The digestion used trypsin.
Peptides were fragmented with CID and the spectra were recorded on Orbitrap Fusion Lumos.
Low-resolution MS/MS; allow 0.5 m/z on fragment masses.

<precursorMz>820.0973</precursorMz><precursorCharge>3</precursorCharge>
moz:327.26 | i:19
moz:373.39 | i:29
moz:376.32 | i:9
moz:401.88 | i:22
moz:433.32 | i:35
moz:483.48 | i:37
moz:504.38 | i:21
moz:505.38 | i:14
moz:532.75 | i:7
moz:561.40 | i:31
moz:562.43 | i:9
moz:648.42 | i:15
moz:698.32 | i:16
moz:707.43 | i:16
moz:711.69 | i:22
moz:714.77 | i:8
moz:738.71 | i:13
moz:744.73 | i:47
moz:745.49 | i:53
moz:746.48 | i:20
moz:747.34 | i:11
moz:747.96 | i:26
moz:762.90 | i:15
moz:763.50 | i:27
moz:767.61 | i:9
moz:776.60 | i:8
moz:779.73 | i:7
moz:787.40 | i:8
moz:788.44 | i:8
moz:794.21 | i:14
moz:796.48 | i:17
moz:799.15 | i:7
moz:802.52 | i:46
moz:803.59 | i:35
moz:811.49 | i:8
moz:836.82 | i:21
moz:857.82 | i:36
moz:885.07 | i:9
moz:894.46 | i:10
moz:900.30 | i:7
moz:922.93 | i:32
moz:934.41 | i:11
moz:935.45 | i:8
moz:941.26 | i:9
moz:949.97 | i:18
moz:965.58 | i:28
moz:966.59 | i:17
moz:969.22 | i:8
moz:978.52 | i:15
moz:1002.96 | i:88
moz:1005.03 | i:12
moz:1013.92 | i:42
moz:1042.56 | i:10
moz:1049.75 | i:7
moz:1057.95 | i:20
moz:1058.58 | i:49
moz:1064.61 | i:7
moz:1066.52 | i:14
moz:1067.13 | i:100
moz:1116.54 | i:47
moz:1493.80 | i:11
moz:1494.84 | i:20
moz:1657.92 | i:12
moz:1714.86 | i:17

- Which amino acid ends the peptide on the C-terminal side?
  Lysine, i.e. K.

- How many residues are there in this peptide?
  21 amino acid residues.

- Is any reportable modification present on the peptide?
  Yes, the peptide carries carbamidomethylation on C5 and a TMT 6/10/11-plex tag on K21.

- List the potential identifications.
  NLVQC(+57.02)GDFPHLLVYGPSGAGK(+229.16), almost certain, 99%

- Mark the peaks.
  1002.96 = y17++ | 745.49 = y6 | 744.73 = y19+++ | 1116.54 = y19++ | 802.52 = y7 | 1013.92 = b19++ | 483.48 = y8++ | 857.82 = b15++ | 433.32 = y2 | 922.93 = y16++ | 561.40 = y4 | 373.39 = y6++ | 965.58 = y8 | 711.69 = y18+++ | 401.88 = y7++ | 504.38 = y3 | 836.82 = y14++ | 746.48 = y6 isotope | 327.26 = b3 | 966.59 = y8 isotope | 698.32 = b12++ | 762.90 = y13++ | 648.42 = y5 | 1066.52 = y18++ | 934.41 = b8 | 1493.80 = b13 | 894.46 = y15++ | 562.43 = y4 isotope | 376.32 = y1 | 885.07 = y15-H2O++ | 714.77 = y12++ | 787.40 = b7 | 935.45 = b8 isotope | 969.22 = b18-H2O++ | 532.75 = y9++ | 1064.61 = y9

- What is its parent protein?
  Replication factor C subunit 3 (RFC3, P40938), residues 28 to 48.

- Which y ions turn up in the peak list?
  y1, y2, y3, y4, y5, y6, y7, y8, y9, y12, y13, y14, y15, y16, y17, y18 and y19.

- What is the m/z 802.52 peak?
  m/z 802.52 represents y7, namely the last 7 residues (GPSGAGK), charge 1+.